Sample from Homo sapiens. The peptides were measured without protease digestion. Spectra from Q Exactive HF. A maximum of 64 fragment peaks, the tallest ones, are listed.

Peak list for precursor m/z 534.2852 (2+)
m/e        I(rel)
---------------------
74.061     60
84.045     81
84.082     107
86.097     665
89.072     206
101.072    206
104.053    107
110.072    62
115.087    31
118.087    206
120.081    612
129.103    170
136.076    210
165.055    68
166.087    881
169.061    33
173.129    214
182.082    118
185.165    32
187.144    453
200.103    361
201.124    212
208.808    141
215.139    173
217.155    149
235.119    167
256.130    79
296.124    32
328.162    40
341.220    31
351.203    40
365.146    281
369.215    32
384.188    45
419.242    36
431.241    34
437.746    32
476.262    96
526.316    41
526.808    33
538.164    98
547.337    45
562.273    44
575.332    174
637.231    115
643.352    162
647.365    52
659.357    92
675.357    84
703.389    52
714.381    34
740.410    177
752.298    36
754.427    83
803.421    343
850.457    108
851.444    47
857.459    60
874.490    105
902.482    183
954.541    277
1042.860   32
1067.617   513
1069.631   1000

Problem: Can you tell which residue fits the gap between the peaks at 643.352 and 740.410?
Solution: Taking the difference yields 97.058, in agreement with proline (P), residue mass 97.053.

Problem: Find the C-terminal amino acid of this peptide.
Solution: Phenylalanine, i.e. F.

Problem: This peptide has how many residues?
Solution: Residues: 10.

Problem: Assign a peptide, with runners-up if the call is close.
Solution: AQQPHIAGVF 99%

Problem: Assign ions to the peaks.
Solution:
166.087 y1
643.352 y6
740.410 y7
200.103 b2
328.162 b3
562.273 b5
675.357 b6
803.421 b8
902.482 b9
851.444 y8-NH3
647.365 a6
874.490 a9
341.220 int IAGV
419.242 int PHIA
476.262 int QPHI
575.332 int PHIAGV
84.045 immonium Q-NH3
86.097 immonium L/I
101.072 immonium Q
110.072 immonium H
120.081 immonium F

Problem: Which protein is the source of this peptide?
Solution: Pumilio homolog 2 (PUM2, Q8TB72), residues 289 to 298.

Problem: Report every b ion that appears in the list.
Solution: b2, b3, b5, b6, b8 and b9.

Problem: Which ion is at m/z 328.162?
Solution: The signal at m/z 328.162 is annotated b3: the first 3 residues (AQQ), charge 1+.